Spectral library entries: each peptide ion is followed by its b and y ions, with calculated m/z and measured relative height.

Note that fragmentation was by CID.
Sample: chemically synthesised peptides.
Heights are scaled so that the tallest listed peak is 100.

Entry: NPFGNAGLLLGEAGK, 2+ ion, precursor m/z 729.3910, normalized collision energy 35
1311.669 | 6 [b14+]
1254.648 | 10 [b13+]
1246.679 | 24 [y13+]
1183.611 | 16 [b12+]
1099.611 | 100 [y12+]
1054.568 | 6 [b11+]
1042.589 | 43 [y11+]
997.547 | 23 [b10+]
928.546 | 44 [y10+]
884.462 | 10 [b9+]
857.509 | 97 [y9+]
800.488 | 15 [y8+]
771.378 | 9 [b8+]
687.404 | 52 [y7+]
672.370 | 94 [y14++]
658.294 | 5 [b7+]
623.843 | 39 [y13++]
601.273 | 33 [b6+]
574.320 | 38 [y6+]
550.309 | 3 [y12++]
530.236 | 13 [b5+]
521.798 | 3 [y11++]
464.777 | 1 [y10++]
461.235 | 68 [y5+]
416.193 | 19 [b4+]
404.214 | 5 [y4+]
400.747 | 3 [y8++]
359.171 | 19 [b3+]
275.171 | 14 [y3+]
212.103 | 3 [b2+]

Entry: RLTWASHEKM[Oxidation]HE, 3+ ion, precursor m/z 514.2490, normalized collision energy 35
715.389 | 4 [b6+]
697.343 | 15 [b11++]
689.292 | 4 [y5+]
628.357 | 4 [b5+]
560.250 | 2 [y4+]
555.296 | 2 [b9++]
492.714 | 100 [y8++]
491.249 | 8 [b8++]
457.195 | 4 [y7++]
432.155 | 3 [y3+]
426.727 | 5 [b7++]
413.679 | 3 [y6++]
285.119 | 2 [y2+]

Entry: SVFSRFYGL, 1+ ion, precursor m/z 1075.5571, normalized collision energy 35
988.525 | 4 [y8+]
944.462 | 100 [b8+]
889.457 | 16 [y7+]
887.441 | 25 [b7+]
742.388 | 15 [y6+]
724.378 | 37 [b6+]
655.356 | 13 [y5+]
577.309 | 77 [b5+]
499.255 | 5 [y4+]
421.208 | 8 [b4+]
352.187 | 2 [y3+]
334.176 | 6 [b3+]

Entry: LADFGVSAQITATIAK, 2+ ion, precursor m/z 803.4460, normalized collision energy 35
1459.779 | 2 [b15+]
1421.763 | 2 [y14+]
1388.742 | 5 [b14+]
1306.737 | 4 [y13+]
1275.658 | 3 [b13+]
1174.610 | 4 [b12+]
1159.668 | 27 [y12+]
1103.573 | 14 [b11+]
1102.647 | 16 [y11+]
1003.578 | 100 [y10+]
1002.525 | 8 [b10+]
916.546 | 65 [y9+]
889.441 | 8 [b9+]
845.509 | 27 [y8+]
761.383 | 13 [b8+]
746.904 | 5 [y15++]
717.451 | 15 [y7+]
711.385 | 15 [y14++]
690.346 | 31 [b7+]
653.872 | 18 [y13++]
604.366 | 27 [y6+]
603.314 | 31 [b6+]
580.338 | 3 [y12++]
551.827 | 2 [y11++]
504.245 | 10 [b5+]
503.319 | 6 [y5+]
447.224 | 5 [b4+]
432.282 | 6 [y4+]
331.234 | 3 [y3+]
300.155 | 5 [b3+]

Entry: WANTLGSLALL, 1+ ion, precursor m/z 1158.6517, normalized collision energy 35
1027.557 | 100 [b10+]
914.473 | 41 [b9+]
901.535 | 8 [y9+]
843.436 | 15 [b8+]
787.492 | 3 [y8+]
730.352 | 2 [b7+]
686.445 | 5 [y7+]
643.320 | 1 [b6+]
586.298 | 7 [b5+]
573.361 | 5 [y6+]
473.214 | 2 [b4+]
372.167 | 2 [b3+]

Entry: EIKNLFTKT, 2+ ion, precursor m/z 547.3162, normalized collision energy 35
974.567 | 14 [b8+]
851.499 | 14 [y7+]
846.472 | 29 [b7+]
745.424 | 7 [b6+]
723.404 | 21 [y6+]
496.277 | 14 [y4+]
487.787 | 100 [b8++]
482.795 | 64 [y8++]
426.253 | 21 [y7++]
349.208 | 7 [y3+]
248.642 | 7 [y4++]
248.160 | 14 [y2+]

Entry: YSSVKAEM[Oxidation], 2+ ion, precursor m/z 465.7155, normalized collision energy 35
767.360 | 15 [y7+]
765.378 | 13 [b7+]
680.328 | 100 [y6+]
636.335 | 3 [b6+]
593.296 | 12 [y5+]
565.298 | 2 [b5+]
494.228 | 19 [y4+]
437.203 | 4 [b4+]
384.184 | 1 [y7++]
366.133 | 5 [y3+]
340.668 | 2 [y6++]
295.096 | 2 [y2+]
251.103 | 47 [b2+]
166.053 | 7 [y1+]

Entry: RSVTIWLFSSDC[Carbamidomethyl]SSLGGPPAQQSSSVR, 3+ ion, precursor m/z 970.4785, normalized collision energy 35
1906.856 | 2 [y19+]
1853.885 | 25 [b17+]
1796.864 | 9 [b16+]
1739.842 | 15 [b15+]
1626.758 | 6 [b14+]
1539.726 | 5 [b13+]
1457.734 | 2 [y15+]
1452.694 | 3 [b12+]
1377.164 | 2 [y26++]
1370.702 | 5 [y14+]
1368.158 | 34 [b26++]
1333.648 | 7 [y25++]
1318.624 | 11 [b25++]
1292.663 | 8 [b11+]
1283.670 | 9 [y13+]
1275.108 | 8 [b24++]
1233.589 | 7 [y23++]
1231.592 | 12 [b23++]
1188.076 | 13 [b22++]
1177.636 | 30 [b10+]
1170.586 | 100 [y12+]
1124.047 | 14 [b21++]
1113.565 | 41 [y11+]
1090.604 | 7 [b9+]
1084.008 | 11 [y21++]
1060.017 | 16 [b20++]
1056.543 | 78 [y10+]
1027.466 | 26 [y20++]
1024.499 | 6 [b19++]
1003.572 | 29 [b8+]
959.490 | 40 [y9+]
953.932 | 24 [y19++]
927.446 | 56 [b17++]
910.416 | 19 [y18++]
898.935 | 13 [b16++]
870.425 | 7 [b15++]
866.900 | 9 [y17++]
862.438 | 19 [y8+]
856.504 | 33 [b7+]
813.883 | 13 [b14++]
809.386 | 12 [y16++]
791.401 | 26 [y7+]
770.367 | 3 [b13++]
743.420 | 19 [b6+]
729.371 | 7 [y15++]
726.851 | 4 [b12++]
685.855 | 10 [y14++]
663.342 | 20 [y6+]
646.835 | 4 [b11++]
642.339 | 15 [y13++]
585.797 | 28 [y12++]
557.341 | 47 [b5+]
545.806 | 2 [b9++]
535.283 | 20 [y5+]
528.775 | 73 [y10++]
480.249 | 6 [y9++]
448.251 | 10 [y4+]
444.257 | 2 [b4+]
431.723 | 1 [y8++]
361.219 | 5 [y3+]
343.209 | 2 [b3+]

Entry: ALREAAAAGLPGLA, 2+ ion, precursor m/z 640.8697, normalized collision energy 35
1078.600 | 3 [b12+]
924.526 | 100 [b10+]
811.467 | 4 [y10+]
754.421 | 16 [b8+]
740.430 | 3 [y9+]
683.383 | 8 [b7+]
669.393 | 3 [y8+]
612.346 | 8 [b6+]
605.351 | 2 [y13++]
598.356 | 9 [y7+]
596.346 | 59 [b13++]
548.809 | 1 [y12++]
541.309 | 3 [b5+]
539.804 | 21 [b12++]
527.319 | 7 [y6+]
511.293 | 3 [b11++]
470.297 | 3 [y5+]
462.767 | 2 [b10++]
357.213 | 61 [y4+]
203.139 | 1 [y2+]

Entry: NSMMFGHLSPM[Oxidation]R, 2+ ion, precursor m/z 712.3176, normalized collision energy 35
1249.516 | 10 [b11+]
1222.553 | 10 [y10+]
1102.481 | 3 [b10+]
1091.512 | 48 [y9+]
1005.428 | 65 [b9+]
960.472 | 83 [y8+]
918.396 | 99 [b8+]
813.404 | 87 [y7+]
805.312 | 41 [b7+]
756.382 | 34 [y6+]
668.253 | 13 [b6+]
655.296 | 27 [y11++]
625.262 | 1 [b11++]
619.323 | 55 [y5+]
611.780 | 54 [y10++]
611.232 | 8 [b5+]
546.260 | 25 [y9++]
506.239 | 100 [y4+]
480.740 | 8 [y8++]
464.163 | 14 [b4+]
419.207 | 51 [y3+]
407.205 | 1 [y7++]
378.695 | 1 [y6++]
333.123 | 37 [b3+]
322.154 | 1 [y2+]
202.082 | 1 [b2+]

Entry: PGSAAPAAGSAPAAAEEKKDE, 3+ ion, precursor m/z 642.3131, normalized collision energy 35
1087.527 | 3 [y10+]
919.437 | 3 [y8+]
889.439 | 11 [b20++]
848.400 | 3 [y7+]
842.413 | 4 [y18++]
838.405 | 27 [b11+]
831.926 | 5 [b19++]
806.894 | 17 [y17++]
777.362 | 2 [y6+]
771.376 | 100 [y16++]
767.368 | 1 [b10+]
722.849 | 3 [y15++]
687.331 | 5 [y14++]
651.812 | 1 [y13++]
623.315 | 3 [b8+]
579.786 | 2 [y11++]
552.278 | 1 [b7+]
544.267 | 9 [y10++]
519.277 | 2 [y4+]
460.222 | 1 [y8++]
384.188 | 8 [b5+]
313.151 | 3 [b4+]
242.114 | 2 [b3+]